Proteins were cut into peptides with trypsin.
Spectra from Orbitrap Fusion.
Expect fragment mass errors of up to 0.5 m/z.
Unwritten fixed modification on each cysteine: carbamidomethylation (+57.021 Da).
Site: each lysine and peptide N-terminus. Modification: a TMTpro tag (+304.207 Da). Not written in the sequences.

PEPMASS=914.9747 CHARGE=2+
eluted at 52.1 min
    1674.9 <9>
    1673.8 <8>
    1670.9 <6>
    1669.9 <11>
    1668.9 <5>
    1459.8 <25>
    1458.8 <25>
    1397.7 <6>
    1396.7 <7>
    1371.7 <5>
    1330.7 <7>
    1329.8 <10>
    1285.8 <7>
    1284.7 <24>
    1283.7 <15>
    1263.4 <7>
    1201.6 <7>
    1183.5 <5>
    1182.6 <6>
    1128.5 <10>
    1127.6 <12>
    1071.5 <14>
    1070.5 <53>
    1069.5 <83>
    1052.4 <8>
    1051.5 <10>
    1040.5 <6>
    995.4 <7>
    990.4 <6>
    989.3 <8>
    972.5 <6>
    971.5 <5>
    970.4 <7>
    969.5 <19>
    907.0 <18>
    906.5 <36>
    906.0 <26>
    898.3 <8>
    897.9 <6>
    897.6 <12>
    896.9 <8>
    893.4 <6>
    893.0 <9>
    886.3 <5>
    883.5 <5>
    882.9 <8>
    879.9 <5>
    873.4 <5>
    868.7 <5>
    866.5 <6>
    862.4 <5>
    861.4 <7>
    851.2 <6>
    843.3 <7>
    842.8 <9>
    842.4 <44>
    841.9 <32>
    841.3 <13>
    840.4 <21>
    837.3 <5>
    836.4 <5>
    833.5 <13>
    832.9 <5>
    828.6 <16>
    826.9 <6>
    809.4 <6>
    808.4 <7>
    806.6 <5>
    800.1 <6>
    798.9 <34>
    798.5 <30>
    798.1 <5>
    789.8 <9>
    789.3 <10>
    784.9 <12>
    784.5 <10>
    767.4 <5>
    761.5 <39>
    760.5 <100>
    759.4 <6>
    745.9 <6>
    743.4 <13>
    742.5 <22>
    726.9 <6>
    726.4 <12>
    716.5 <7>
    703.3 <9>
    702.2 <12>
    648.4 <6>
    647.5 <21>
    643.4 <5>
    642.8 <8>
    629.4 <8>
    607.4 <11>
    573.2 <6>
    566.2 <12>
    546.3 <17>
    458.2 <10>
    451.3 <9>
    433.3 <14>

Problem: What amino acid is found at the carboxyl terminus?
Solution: Glutamine, symbol Q.

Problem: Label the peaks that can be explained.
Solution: 972.5 is y8, 1069.5 is y9 +P, 1182.6 is y10 +I, 1283.7 is y11 +T, 1396.7 is y12 +I, 433.3 is b1 +Q, 546.3 is b2 +I, 647.5 is b3 +T, 760.5 is b4 +I, 1201.6 is b8, 1329.8 is b9 +Q, 1458.8 is b10 +E, 798.5 is b11++ +H, 842.4 is b12++ +S, 1051.5 is y9-H2O, 629.4 is b3-H2O, 742.5 is b4-H2O, 840.4 is b5-NH3, 906.0 is precursor-H2O++, 648.4 is b3 iso1, 761.5 is b4 iso1, 841.3 is b5-NH3 iso1, 1052.4 is y9-H2O iso1, 1070.5 is y9 iso1, 1183.5 is y10 iso1, 1330.7 is b9 iso1, 1397.7 is y12 iso1, 1459.8 is b10 iso1

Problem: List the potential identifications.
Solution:
* QITIPSQEQEHSQ (near certain, 99%)

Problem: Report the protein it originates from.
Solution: Semenogelin II (A0A5F8AN13), residues 323 to 335 (shared; other genes: 1).

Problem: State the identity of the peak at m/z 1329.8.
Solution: The identity of the m/z 1329.8 peak is b9: the first 9 residues (QITIPSQEQ), charge 1+.

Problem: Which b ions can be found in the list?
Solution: b1, b2, b3, b4, b8, b9, b10, b11 and b12.